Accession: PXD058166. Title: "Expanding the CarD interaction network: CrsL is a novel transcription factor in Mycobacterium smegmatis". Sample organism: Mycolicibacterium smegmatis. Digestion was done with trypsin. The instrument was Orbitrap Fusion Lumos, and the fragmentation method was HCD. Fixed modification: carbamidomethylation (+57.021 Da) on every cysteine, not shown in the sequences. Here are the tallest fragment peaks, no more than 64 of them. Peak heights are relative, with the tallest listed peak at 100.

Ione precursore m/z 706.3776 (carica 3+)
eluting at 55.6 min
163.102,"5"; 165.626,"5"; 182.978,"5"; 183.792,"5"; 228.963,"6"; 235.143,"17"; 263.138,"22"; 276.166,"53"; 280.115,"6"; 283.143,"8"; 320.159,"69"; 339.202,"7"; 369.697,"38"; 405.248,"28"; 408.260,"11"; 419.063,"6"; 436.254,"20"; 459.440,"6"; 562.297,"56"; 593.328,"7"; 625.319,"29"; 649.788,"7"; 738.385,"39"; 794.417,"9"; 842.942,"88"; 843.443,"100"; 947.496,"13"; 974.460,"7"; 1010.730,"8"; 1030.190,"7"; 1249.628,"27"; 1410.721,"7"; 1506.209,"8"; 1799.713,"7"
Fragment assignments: 843.443 -> y16++ iso1 | 842.942 -> y16++ | 320.159 -> b3 | 276.166 -> y2 | 738.385 -> y6 | 369.697 -> y6++ | 625.319 -> y11++ | 1249.628 -> y11 | 263.138 -> b2 | 436.254 -> int. PPLGA | 235.143 -> a2 | 794.417 -> y15++ | 339.202 -> int. PLGA
Top hit: VYGLPPLGAPPMSVPHLDTR, 90%
Modified residues: none
Formula: C97H153N25O26S
Calculated mass: 2116.1139 Da
Error: -1.4 ppm
Share of listed intensity explained: 70%
Species: Mycolicibacterium smegmatis
Neutral mass: 2116.111 Da
Order not fixed by the main ion series: V1-Y2, P6-A9, P10-V14, P15-D18, T19-R20